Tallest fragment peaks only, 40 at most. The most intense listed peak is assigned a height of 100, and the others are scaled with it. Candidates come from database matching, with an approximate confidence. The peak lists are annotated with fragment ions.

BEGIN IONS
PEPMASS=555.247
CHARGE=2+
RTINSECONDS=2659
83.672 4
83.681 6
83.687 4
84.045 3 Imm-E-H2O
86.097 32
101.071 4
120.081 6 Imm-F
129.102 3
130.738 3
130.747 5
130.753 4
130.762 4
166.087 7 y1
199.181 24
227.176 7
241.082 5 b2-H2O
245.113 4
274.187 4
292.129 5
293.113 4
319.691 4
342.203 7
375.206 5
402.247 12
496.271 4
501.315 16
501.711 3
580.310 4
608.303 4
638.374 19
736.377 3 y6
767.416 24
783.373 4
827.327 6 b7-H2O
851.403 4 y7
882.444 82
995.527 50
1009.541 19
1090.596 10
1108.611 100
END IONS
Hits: {"EEDNSRNVF": "high"}
Modified residues: none; Monoisotopic mass: 1108.4785 Da; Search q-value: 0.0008; From protein: Serpin B8 (SERPINB8, P50452); Residues: 21-29; Taxon: Homo sapiens; Neutral mass: 1108.479 Da; Stretches of unproven order: N4-V8
Probable second peptide in the scan: ILDEHVQRV, 2+, precursor 554.81. Ions: b2 227.18, y2 274.19, b3 342.20, y3 402.25, y4 501.32, b5 608.30, y5 638.37, y6 767.42, y7 882.44, y8 995.53

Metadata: The sample comes from Homo sapiens. The sample: material: xenograft tumor from NSG mouse; clinical group: acute myeloid leukemia; extract: MHC class I peptides. Measurement was carried out with no protease digestion. The experiment used Q Exactive HF as its mass spectrometer.